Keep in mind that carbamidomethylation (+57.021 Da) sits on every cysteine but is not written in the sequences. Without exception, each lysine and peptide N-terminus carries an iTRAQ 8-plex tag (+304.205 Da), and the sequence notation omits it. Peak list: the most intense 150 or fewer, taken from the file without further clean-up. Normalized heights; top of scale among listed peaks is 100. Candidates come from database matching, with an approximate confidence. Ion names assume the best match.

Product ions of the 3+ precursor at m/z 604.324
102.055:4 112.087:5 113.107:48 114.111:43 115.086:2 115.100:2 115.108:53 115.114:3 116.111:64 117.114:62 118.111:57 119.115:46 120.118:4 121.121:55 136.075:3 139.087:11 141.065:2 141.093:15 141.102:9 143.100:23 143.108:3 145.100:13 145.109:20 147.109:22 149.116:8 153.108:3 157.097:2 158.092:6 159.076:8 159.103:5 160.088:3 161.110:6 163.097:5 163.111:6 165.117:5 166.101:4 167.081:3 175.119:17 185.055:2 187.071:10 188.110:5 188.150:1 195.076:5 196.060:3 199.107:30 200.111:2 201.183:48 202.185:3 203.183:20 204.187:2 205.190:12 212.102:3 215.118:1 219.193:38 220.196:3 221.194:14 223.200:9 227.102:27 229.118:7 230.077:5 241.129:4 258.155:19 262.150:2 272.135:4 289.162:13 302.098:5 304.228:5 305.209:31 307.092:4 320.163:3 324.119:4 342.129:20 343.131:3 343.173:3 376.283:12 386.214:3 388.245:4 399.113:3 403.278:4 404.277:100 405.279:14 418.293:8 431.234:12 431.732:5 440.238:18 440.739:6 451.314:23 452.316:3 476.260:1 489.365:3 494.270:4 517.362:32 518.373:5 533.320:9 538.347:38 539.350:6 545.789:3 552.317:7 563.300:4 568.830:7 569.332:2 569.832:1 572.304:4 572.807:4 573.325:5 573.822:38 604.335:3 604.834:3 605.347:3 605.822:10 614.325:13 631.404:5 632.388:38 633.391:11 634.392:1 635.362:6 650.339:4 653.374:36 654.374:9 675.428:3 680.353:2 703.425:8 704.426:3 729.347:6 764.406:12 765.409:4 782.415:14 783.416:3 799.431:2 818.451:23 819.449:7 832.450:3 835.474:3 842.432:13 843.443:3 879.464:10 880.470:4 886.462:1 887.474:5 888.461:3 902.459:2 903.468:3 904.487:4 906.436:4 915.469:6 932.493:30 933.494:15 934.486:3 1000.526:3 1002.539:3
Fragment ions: [(451.31, "y1 +K"), (538.35, "y2 +S"), (653.37, "y3 +D"), (782.42, "y4 +E"), (879.46, "y5 +P"), (440.24, "y5++"), (404.28, "b1 +V"), (517.36, "b2 +I"), (632.39, "b3 +N[Deamidated]"), (703.43, "b4 +A"), (818.45, "b5 +D"), (932.49, "b6 +N"), (635.36, "y3-H2O"), (764.41, "y4-H2O"), (431.23, "y5-H2O++"), (915.47, "b6-NH3"), (376.28, "a1"), (489.37, "a2"), (675.43, "a4"), (302.10, "internal N[Deamidated]AD"), (324.12, "internal PED-H2O"), (342.13, "internal PED"), (102.06, "immonium E"), (305.21, "intact tag"), (113.11, "reporter"), (114.11, "reporter"), (115.11, "reporter"), (115.11, "reporter"), (116.11, "reporter"), (117.11, "reporter"), (118.11, "reporter"), (119.12, "reporter"), (120.12, "reporter"), (121.12, "reporter"), (343.13, "internal PED isotope"), (405.28, "b1 isotope"), (431.73, "y5-H2O++ isotope"), (440.74, "y5++ isotope"), (452.32, "y1 isotope"), (539.35, "y2 isotope"), (633.39, "b3 isotope"), (634.39, "b3 2nd isotope"), (654.37, "y3 isotope"), (704.43, "b4 isotope"), (765.41, "y4-H2O isotope"), (783.42, "y4 isotope"), (819.45, "b5 isotope"), (880.47, "y5 isotope"), (933.49, "b6 isotope")]
Call: VIN[Deamidated]ADNPEDSK (0.99)
Formula: C63[13C]14H127N19[15N]2O28
Matched intensity: 58%
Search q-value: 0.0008
Order not shown by the fragments: none

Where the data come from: The sample comes from Microcystis aeruginosa. Experimental condition: strain: FACHB-905; material: cells; medium: BG-11 with varied phosphorus; time: 7 days; mixed conditions: phosphorus 5.4 mg/L (2 replicates), 0.054 mg/L (3 replicates), 0 mg/L (3 replicates); fraction: SCX fraction 6. Protein digestion was performed with trypsin. Precursors were fragmented using HCD; instrument: Q Exactive HF.